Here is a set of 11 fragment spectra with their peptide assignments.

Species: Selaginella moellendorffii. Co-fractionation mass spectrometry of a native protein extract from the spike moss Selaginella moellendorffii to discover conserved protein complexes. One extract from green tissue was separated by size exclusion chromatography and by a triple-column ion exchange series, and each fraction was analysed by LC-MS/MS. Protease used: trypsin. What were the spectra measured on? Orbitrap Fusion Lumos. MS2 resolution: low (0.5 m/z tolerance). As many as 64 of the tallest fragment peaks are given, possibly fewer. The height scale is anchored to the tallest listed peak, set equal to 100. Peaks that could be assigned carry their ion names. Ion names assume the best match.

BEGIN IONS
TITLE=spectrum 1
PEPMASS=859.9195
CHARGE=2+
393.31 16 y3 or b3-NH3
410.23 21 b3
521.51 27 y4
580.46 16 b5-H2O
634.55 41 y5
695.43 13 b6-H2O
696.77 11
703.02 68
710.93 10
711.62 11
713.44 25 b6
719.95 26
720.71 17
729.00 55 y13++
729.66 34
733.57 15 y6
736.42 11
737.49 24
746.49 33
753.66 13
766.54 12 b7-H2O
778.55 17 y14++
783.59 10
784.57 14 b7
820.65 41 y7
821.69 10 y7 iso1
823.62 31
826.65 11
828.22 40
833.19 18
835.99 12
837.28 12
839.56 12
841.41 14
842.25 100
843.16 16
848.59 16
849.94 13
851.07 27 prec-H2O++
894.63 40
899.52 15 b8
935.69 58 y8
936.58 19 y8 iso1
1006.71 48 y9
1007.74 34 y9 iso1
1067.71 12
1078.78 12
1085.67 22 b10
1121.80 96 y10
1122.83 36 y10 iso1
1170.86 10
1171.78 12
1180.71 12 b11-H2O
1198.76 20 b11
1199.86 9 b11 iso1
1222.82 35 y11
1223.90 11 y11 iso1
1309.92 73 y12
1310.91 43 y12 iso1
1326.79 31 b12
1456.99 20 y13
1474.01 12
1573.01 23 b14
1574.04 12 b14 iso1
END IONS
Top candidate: YVM(ox)STDADSVLQFVK
ID confidence: 0.99
Close rivals: n/a
Mods: oxidation on M3
Monoisotopic mass: 1717.8233 Da
Order not shown by the fragments: F13-V14

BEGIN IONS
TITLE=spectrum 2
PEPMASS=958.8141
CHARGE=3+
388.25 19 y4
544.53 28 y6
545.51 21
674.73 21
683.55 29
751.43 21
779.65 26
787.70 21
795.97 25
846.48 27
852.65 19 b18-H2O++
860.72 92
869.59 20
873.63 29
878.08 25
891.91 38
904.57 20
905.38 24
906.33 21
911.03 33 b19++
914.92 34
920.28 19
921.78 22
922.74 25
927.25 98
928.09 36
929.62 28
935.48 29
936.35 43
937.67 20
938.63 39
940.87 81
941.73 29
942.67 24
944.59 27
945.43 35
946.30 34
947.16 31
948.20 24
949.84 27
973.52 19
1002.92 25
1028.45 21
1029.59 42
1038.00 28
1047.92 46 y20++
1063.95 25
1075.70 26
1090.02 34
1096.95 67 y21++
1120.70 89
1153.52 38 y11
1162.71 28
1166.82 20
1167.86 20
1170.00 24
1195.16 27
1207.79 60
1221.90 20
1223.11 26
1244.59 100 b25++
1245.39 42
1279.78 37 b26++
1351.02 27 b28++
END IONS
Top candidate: AIAGEAGLPFFSVGGAEFVEM(ox)YAGVAAAR
ID confidence: 0.90
Close rivals: n/a
Mods: oxidation on M21
Monoisotopic mass: 2873.4058 Da
Order not shown by the fragments: A1-L8, F10-F18, E20-A23, G24-V25

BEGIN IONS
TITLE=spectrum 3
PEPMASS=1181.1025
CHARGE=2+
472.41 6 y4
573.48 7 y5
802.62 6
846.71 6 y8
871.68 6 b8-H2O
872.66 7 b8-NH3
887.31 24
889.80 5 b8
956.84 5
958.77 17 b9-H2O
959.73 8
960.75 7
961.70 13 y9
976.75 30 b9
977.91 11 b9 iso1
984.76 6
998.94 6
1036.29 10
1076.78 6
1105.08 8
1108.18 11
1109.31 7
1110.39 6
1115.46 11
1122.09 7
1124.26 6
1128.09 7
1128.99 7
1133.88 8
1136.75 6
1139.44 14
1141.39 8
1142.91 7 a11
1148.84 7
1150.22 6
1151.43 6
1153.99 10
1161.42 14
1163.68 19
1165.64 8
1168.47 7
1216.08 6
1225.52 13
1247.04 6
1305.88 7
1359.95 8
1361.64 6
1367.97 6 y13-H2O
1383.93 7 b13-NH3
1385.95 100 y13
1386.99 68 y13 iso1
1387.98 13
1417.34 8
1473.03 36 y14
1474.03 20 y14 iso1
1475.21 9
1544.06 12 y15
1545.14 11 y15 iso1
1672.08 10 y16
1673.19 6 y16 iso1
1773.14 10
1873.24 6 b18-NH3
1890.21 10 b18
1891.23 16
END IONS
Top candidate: SLQTFLQASPPETDATTTPLSR
ID confidence: 0.90
Close rivals: n/a
Mods: none
Monoisotopic mass: 2360.1860 Da
Order not shown by the fragments: S1-L6, P10-T13, A15-T17, P19-R22

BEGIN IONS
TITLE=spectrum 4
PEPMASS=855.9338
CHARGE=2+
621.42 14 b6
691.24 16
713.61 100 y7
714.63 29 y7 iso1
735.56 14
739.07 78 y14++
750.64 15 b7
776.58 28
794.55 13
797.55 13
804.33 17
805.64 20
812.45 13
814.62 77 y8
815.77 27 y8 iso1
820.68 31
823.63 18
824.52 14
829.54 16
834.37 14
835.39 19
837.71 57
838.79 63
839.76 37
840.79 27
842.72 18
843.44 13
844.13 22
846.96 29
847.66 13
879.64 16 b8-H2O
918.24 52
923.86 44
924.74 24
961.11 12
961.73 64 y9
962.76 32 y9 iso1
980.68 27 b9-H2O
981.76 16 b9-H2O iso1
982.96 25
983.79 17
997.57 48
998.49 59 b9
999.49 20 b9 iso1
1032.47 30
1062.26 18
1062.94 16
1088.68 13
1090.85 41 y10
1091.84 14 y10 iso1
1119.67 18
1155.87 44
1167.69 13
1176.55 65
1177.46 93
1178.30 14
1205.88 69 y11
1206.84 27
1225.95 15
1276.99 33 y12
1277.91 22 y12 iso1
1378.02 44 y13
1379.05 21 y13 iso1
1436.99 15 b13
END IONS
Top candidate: YAVTADEFTPELVGAK
ID confidence: 0.99
Close rivals: n/a
Mods: none
Monoisotopic mass: 1709.8512 Da
Order not shown by the fragments: Y1-A2, P10-V13, G14-K16

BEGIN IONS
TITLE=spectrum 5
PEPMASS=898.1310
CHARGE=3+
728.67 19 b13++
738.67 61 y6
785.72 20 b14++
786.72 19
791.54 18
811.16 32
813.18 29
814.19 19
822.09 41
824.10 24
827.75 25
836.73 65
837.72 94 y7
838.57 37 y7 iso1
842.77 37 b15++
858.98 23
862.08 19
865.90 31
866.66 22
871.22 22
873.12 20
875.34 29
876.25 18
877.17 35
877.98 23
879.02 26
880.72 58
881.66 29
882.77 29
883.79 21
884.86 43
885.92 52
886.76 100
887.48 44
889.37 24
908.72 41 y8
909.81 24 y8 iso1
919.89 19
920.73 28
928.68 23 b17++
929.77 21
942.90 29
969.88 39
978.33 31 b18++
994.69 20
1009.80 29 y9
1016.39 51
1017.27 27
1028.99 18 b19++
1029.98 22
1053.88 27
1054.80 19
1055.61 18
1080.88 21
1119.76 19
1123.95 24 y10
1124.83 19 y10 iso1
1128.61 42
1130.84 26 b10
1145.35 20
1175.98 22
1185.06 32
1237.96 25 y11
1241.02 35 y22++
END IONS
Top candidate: VIILM(ox)DEDKGPDLNNTAVTAMFIR
ID confidence: 0.90
Close rivals: n/a
Mods: oxidation on M5
Monoisotopic mass: 2691.3612 Da
Order not shown by the fragments: V1-I2, I3-G10, P11-L13, A20-R24

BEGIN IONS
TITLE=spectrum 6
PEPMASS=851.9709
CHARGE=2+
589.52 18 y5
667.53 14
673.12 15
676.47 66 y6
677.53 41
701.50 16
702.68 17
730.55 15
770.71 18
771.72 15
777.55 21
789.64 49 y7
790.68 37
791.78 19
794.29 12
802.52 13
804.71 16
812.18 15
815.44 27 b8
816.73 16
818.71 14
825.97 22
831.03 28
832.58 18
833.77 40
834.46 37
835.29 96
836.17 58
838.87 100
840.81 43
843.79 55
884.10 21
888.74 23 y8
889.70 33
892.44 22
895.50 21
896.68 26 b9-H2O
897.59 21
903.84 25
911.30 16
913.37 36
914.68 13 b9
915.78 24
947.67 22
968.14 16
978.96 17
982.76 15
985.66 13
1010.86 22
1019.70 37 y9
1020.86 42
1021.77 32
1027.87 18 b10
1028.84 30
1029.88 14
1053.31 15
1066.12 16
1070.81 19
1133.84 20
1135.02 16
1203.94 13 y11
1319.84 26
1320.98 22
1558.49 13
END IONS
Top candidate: IGTLDALMVLSDDLVK
ID confidence: 0.90
Close rivals: n/a
Mods: none
Monoisotopic mass: 1701.9223 Da
Order not shown by the fragments: I1-D5, A6-L7, D12-K16

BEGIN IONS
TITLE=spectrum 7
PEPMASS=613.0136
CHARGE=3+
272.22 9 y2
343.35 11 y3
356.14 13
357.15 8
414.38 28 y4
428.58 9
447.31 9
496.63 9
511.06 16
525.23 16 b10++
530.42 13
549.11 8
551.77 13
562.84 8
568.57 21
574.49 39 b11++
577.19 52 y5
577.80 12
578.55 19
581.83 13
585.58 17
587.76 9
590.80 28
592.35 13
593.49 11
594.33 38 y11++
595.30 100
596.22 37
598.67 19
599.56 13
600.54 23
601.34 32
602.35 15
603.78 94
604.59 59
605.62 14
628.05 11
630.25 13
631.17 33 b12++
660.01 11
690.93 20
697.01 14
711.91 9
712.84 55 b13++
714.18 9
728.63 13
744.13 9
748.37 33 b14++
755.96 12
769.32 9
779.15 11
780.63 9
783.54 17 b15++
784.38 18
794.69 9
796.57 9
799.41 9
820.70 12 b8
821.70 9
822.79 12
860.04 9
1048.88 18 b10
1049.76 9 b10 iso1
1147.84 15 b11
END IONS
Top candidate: VPVPQEAVLDVLYAAPR
ID confidence: 0.90
Close rivals: n/a
Mods: none
Monoisotopic mass: 1836.0145 Da
Order not shown by the fragments: V1-E6, A7-V8, L9-D10, P16-R17

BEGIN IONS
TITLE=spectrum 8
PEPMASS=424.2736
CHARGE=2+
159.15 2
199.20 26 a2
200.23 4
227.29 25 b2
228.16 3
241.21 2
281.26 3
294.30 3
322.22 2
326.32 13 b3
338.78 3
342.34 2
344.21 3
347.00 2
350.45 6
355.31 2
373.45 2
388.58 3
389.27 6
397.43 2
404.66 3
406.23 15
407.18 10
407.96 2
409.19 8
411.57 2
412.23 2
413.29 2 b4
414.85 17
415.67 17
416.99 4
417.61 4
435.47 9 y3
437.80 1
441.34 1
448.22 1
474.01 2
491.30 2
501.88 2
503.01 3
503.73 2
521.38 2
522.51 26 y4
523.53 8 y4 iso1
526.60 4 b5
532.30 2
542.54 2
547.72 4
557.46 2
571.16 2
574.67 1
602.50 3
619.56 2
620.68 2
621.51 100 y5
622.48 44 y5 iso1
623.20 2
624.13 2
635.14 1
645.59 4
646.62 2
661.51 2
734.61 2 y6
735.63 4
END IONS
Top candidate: LLVSLFR
ID confidence: 0.85
Close rivals: ILVSIFR, probability 0.10
The I/L forms fit the peaks equally well.
Mods: none
Monoisotopic mass: 846.5327 Da
Order not shown by the fragments: F6-R7

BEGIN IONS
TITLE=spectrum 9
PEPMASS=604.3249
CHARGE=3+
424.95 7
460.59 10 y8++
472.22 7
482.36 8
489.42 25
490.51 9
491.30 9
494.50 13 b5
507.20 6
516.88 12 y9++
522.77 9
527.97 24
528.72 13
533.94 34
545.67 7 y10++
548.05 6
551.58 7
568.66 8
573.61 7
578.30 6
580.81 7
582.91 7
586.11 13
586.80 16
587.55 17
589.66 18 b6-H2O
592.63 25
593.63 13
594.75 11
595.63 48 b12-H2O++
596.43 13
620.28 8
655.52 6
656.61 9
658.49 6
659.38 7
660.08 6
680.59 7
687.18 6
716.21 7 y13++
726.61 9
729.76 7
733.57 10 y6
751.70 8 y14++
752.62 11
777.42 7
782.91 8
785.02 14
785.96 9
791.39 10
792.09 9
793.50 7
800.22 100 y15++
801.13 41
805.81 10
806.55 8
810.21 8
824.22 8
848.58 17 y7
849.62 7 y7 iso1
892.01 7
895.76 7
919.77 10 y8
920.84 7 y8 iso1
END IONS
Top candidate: VLPAILDGLADENESVR
ID confidence: 0.99
Close rivals: n/a
Mods: none
Monoisotopic mass: 1809.9472 Da
Order not shown by the fragments: V1-L2, L6-D7, E12-R17

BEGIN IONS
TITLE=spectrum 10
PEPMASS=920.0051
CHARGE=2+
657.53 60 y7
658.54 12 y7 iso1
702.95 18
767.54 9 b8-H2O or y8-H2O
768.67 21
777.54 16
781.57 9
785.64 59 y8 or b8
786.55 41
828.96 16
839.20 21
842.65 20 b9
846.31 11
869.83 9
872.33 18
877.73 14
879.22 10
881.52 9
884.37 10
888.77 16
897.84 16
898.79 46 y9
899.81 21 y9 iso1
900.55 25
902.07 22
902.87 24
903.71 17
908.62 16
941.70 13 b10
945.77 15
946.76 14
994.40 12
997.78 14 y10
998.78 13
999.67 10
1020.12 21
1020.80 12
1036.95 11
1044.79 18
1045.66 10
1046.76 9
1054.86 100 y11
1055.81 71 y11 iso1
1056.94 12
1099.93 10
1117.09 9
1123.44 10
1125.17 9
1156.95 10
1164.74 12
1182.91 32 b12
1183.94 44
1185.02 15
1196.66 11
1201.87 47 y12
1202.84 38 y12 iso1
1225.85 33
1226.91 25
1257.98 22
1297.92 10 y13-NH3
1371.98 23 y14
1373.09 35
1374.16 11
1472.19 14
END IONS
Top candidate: GPDVVGLFGVLQPLADGGK
ID confidence: 0.90
Close rivals: n/a
Mods: none
Monoisotopic mass: 1837.9938 Da
Order not shown by the fragments: G1-V5, G6-L7, L11-Q12, P13-K19

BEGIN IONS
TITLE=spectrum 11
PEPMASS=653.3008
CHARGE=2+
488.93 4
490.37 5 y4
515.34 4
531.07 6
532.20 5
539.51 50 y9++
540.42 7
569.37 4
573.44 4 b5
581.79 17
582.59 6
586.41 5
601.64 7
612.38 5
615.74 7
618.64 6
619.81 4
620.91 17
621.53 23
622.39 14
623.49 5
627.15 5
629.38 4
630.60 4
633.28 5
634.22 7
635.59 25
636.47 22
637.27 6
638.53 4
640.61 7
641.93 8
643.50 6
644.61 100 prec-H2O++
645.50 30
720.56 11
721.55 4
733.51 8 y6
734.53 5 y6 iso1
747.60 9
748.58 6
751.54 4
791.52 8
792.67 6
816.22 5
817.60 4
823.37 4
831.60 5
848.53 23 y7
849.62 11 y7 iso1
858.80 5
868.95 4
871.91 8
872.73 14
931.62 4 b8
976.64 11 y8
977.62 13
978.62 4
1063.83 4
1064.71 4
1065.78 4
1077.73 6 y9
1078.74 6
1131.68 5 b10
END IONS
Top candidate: DLTQDDQDSLR
ID confidence: 0.99
Close rivals: n/a
Mods: none
Monoisotopic mass: 1304.5844 Da
Order not shown by the fragments: D1-L2, D6-Q7, S9-L10